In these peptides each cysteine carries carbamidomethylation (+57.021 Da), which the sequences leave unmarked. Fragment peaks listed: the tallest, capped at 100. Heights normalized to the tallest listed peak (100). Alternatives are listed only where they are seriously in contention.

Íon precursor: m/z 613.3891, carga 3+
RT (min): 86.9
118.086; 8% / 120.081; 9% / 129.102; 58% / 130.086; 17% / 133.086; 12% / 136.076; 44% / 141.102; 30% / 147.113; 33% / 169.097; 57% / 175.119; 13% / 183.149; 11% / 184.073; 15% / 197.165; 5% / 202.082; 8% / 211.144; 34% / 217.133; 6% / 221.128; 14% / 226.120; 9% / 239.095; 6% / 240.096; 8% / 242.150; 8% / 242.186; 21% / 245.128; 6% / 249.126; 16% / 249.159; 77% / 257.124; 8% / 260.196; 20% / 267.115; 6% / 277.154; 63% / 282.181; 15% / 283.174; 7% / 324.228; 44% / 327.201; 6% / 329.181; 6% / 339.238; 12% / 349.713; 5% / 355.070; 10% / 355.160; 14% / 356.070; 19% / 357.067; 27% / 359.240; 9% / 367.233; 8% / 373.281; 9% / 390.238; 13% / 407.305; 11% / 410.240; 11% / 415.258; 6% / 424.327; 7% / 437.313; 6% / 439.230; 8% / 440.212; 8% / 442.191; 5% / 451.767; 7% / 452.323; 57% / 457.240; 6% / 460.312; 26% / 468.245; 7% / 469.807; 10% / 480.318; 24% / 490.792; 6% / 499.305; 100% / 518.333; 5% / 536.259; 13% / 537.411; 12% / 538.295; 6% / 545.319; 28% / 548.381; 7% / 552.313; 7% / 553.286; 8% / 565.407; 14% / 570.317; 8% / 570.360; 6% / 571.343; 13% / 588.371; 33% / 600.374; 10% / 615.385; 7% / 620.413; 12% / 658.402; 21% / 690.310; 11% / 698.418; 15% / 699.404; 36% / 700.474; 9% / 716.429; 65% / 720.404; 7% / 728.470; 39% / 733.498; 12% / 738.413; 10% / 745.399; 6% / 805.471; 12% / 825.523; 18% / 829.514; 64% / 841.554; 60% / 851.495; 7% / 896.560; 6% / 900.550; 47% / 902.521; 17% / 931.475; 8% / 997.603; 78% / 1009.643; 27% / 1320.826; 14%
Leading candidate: IYIKPLLPAIQQSLLK
Reliability: very high
Runners-up: none close
Mods: none
Molecular formula: C89H152N20O21
Monoisotopic mass: 1837.1441 Da
Mass error: +0.7 ppm
Cleavages seen: 14 of 15
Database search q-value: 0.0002
Protein: Aminoimidazole ribonucleotide synthetase (A0A0F7SFQ7)
Protein positions: 666-681
Species: Phaffia rhodozyma
Residues the ladder does not order: I1-Y2
Peaks accounted for: 129.102 = y1-H2O, 130.086 = y1-NH3, 136.076 = imm. Y, 141.102 = int(PA-CO), 147.113 = y1, 169.097 = int(PA), 183.149 = int(PL-CO), 211.144 = int(PL), 242.150 = int(IQ), 242.186 = y2-H2O, 249.159 = a2, 257.124 = int(QQ), 260.196 = y2, 277.154 = b2, 282.181 = int(LPA), 324.228 = int(PLL), 329.181 = int(QSL), 339.238 = int(IKP), 349.713 = y6-H2O(2+), 373.281 = y3, 390.238 = b3, 410.240 = int(PAIQ), 415.258 = y7(2+), 452.323 = int(IKPL), 457.240 = int(IQQS), 460.312 = y4, 469.807 = b8(2+), 490.792 = y9-NH3(2+), 499.305 = y9(2+), 518.333 = b4, 538.295 = int(PAIQQ), 570.360 = y5-H2O, 571.343 = y5-NH3, 588.371 = y5, 615.385 = b5, 698.418 = y6-H2O, 699.404 = y6-NH3, 700.474 = a6, 716.429 = y6, 728.470 = b6, 829.514 = y7, 841.554 = b7, 900.550 = y8, 997.603 = y9, 1009.643 = b9, 1320.826 = y12

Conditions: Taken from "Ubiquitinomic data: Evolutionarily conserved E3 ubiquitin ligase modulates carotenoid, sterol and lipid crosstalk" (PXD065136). The sample was prepared from Phaffia rhodozyma. The sample: strain: CBS 6938; material: cells; time: 12 h culture; extract: K-ε-GG ubiquitin remnant peptide enrichment. The enzyme used for digestion was trypsin. Fragmentation: HCD; instrument: Q Exactive HF-X.